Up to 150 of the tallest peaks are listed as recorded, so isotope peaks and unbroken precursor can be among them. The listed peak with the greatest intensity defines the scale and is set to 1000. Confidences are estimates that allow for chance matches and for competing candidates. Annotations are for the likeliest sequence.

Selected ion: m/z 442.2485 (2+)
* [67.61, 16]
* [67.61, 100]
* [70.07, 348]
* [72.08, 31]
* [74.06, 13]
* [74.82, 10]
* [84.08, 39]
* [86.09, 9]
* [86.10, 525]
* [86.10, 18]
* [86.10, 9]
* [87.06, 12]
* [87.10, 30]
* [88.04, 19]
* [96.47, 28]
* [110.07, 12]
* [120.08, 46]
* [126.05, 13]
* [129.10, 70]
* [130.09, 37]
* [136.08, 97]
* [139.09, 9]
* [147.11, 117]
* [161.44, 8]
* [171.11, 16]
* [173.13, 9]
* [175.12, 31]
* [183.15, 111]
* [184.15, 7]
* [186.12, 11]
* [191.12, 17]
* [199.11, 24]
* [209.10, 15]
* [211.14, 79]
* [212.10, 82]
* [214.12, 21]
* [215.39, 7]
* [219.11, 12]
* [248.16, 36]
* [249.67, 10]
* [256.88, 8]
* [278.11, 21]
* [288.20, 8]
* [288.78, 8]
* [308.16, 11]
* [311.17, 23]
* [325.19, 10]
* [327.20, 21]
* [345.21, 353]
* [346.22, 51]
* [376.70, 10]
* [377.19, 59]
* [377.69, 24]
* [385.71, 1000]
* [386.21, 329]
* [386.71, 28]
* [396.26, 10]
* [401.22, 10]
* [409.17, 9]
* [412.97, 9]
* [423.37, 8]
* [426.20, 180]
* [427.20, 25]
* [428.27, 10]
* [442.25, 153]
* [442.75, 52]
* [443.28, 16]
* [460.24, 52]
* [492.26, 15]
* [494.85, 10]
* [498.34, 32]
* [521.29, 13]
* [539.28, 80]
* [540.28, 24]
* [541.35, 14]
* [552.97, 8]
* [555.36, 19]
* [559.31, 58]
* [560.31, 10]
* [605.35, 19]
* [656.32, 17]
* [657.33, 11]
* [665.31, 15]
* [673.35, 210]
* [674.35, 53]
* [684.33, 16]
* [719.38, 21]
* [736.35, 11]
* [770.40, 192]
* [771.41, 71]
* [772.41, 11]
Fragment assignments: 147.11 = y_1 +K, 248.16 = y_2 +T, 345.21 = y_3 +P, 460.24 = y_4 +D, 559.31 = y_5 +V, 673.35 = y_6 +N, 770.40 = y_7 +P, 385.71 = y_7^2, 211.14 = b_2 +LP, 325.19 = b_3 +N, 539.28 = b_5 +VD, 129.10 = y_1-18, 130.09 = y_1-17, 327.20 = y_3-18, 656.32 = y_6-17, 376.70 = y_7-18^2, 377.19 = y_7-17^2, 308.16 = b_3-17, 183.15 = a_2, 442.25 = parent^2, 171.11 = PT-28 internal, 186.12 = NV-28 internal, 199.11 = PT internal, 212.10 = PN internal, 214.12 = NV internal, 311.17 = PNV internal, 426.20 = PNVD internal, 70.07 = imm. P, 72.08 = imm. V, 74.06 = imm. T, 84.08 = imm. K-17, 86.10 = imm. L/I, 87.06 = imm. N, 88.04 = imm. D, 184.15 = a_2 M+1, 346.22 = y_3 M+1, 377.69 = y_7-17^2 M+1, 386.21 = y_7^2 M+1, 386.71 = y_7^2 M+2, 427.20 = PNVD internal M+1, 442.75 = parent^2 M+1, 540.28 = b_5 M+1, 560.31 = y_5 M+1, 657.33 = y_6-17 M+1, 674.35 = y_6 M+1, 771.41 = y_7 M+1, 772.41 = y_7 M+2
Call: LPNVDPTK
Assignment confidence: near certain
Next best: none close
Theoretical neutral mass: 882.4811 Da | Share of listed intensity explained: 85% | From protein: Lam-2 (WBGene00276112, A0A2A6CR85) | Residues: 1297-1304 | Taxon: Pristionchus pacificus | Observed mass: 882.482 Da

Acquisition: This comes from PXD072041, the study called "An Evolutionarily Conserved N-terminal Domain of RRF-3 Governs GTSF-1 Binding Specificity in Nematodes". Organisms in this study: Caenorhabditis briggsae and Pristionchus pacificus. The study tests whether the nematode GTSF-1 binds the RNA-dependent RNA polymerase RRF-3, rather than PIWI, across nematode species, and maps the binding domain. Immunoprecipitation with mass spectrometry of GTSF-1 from gravid adult lysates of C. briggsae and P. pacificus was compared with rabbit IgG control pull-downs or gtsf-1 deletion animals, with 4 biological replicates. Conditions of this sample: material: whole animals (gravid adults); genotype: wild type; treatment: IgG control (rabbit IgG); time: adult; extract: immunoprecipitation. Digestion: trypsin. The instrument was Q Exactive Plus, and the fragmentation method was HCD.